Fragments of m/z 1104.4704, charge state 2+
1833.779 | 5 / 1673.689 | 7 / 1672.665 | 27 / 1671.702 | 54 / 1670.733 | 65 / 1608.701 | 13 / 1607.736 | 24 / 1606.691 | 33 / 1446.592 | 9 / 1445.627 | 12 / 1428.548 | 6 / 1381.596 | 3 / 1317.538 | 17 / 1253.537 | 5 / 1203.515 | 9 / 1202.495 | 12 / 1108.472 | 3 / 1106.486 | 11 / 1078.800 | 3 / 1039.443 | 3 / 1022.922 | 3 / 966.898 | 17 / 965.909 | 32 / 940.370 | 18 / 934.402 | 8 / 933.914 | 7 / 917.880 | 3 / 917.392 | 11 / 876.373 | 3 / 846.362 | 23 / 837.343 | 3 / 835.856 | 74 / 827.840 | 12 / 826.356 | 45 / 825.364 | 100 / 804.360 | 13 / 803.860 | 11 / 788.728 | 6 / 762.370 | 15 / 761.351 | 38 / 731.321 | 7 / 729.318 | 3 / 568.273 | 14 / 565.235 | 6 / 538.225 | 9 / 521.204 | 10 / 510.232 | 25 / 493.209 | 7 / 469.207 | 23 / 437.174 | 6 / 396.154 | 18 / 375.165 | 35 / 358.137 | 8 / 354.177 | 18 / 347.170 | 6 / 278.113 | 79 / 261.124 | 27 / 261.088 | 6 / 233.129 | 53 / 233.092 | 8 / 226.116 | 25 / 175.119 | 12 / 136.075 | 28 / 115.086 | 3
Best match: YNPYPQQDVYDPYQM[+15.9949]DR (secure)
Modified residues: oxidation on M15
Chemical formula: C98H134N24O33S
Monoisotopic mass: 2206.9266 Da
Intensity explained: 67%
Protein match: Protein YxeE (yxeE, P54944)
Protein positions: 23-39
Order not shown by the fragments: P5-Q6, V9-Y10, P12-Y13, M15-D16
Peak identities:
1833.779 | 5 y14 / 1673.689 | 7 ? / 1672.665 | 27 ? / 1671.702 | 54 ? / 1670.733 | 65 y13 / 1608.701 | 13 ? / 1607.736 | 24 ? / 1606.691 | 33 ? / 1446.592 | 9 ? / 1445.627 | 12 y11 / 1428.548 | 6 y11-NH3 / 1381.596 | 3 y11-CH4SO / 1317.538 | 17 y10 / 1253.537 | 5 y10-CH4SO / 1203.515 | 9 ? / 1202.495 | 12 y9 / 1108.472 | 3 ? / 1106.486 | 11 ? / 1078.800 | 3 ? / 1039.443 | 3 y8-CH4SO / 1022.922 | 3 y16(2+) / 966.898 | 17 ? / 965.909 | 32 y15(2+) / 940.370 | 18 y7 / 934.402 | 8 ? / 933.914 | 7 y15-CH4SO(2+) / 917.880 | 3 ? / 917.392 | 11 y14(2+) / 876.373 | 3 ? / 846.362 | 23 ? / 837.343 | 3 ? / 835.856 | 74 y13(2+) / 827.840 | 12 ? / 826.356 | 45 ? / 825.364 | 100 y6 / 804.360 | 13 y13-CH4SO(2+) M+1 / 803.860 | 11 y13-CH4SO(2+) / 788.728 | 6 ? / 762.370 | 15 ? / 761.351 | 38 y6-CH4SO / 731.321 | 7 ? / 729.318 | 3 internal PYPQQD / 568.273 | 14 internal PQQDV / 565.235 | 6 y4 / 538.225 | 9 b4 / 521.204 | 10 b4-NH3 / 510.232 | 25 a4 / 493.209 | 7 ? / 469.207 | 23 ? / 437.174 | 6 y3 / 396.154 | 18 ? / 375.165 | 35 b3 / 358.137 | 8 b3-NH3 / 354.177 | 18 internal PQQ / 347.170 | 6 a3 / 278.113 | 79 b2 / 261.124 | 27 internal PY / 261.088 | 6 b2-NH3 / 233.129 | 53 internal PY-CO / 233.092 | 8 ? / 226.116 | 25 internal PQ / 175.119 | 12 y1 / 136.075 | 28 imm(Y) / 115.086 | 3 ?

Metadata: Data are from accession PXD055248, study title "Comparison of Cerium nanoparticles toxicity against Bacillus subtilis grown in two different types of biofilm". Taxon: Bacillus subtilis. Sample conditions: strain: NCIB3610. The peptides come from proteins digested with trypsin. Mass spectrometer used: Q Exactive.